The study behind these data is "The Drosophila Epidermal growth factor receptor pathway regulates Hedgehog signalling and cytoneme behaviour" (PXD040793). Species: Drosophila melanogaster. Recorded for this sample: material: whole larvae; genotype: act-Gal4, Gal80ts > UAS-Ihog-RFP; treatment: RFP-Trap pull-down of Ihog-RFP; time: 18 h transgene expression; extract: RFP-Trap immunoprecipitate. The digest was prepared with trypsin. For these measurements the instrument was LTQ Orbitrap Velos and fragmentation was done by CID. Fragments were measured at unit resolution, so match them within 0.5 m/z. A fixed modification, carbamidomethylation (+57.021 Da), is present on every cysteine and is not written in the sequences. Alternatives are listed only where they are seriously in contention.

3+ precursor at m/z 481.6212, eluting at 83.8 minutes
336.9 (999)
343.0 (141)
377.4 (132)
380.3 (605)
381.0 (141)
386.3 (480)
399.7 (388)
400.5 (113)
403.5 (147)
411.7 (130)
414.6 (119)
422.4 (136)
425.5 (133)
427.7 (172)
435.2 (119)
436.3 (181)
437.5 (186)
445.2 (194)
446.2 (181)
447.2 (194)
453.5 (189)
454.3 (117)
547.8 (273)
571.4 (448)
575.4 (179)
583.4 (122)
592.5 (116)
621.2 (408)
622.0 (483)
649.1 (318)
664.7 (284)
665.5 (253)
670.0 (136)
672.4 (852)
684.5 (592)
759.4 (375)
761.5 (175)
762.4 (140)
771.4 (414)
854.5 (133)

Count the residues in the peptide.
Its length is 13 residues.

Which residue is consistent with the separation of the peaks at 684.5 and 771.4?
The observed gap, 86.9, agrees with the residue mass of serine (S), 87.0.

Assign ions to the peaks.
575.4,y5+
672.4,y6+
336.9,y6++
759.4,y7+
380.3,y7++
571.4,b5+
684.5,b6+
343.0,b6++
771.4,b7+
386.3,b7++
435.2,b8++
649.1,b12++
854.5,y8-H2O+
377.4,b7-H2O++

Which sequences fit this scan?
KIESLLSPEIVSK (confident, 99%)

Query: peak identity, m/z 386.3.
m/z: 386.3 | Ion: b7++ | Description: the first 7 residues (KIESLLS), charge 2+

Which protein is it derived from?
Hydroxysteroid dehydrogenase-like protein 2 (Hsdl2, Q9VB10), residues 310 to 322.

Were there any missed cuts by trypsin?
Yes, 1: after K1.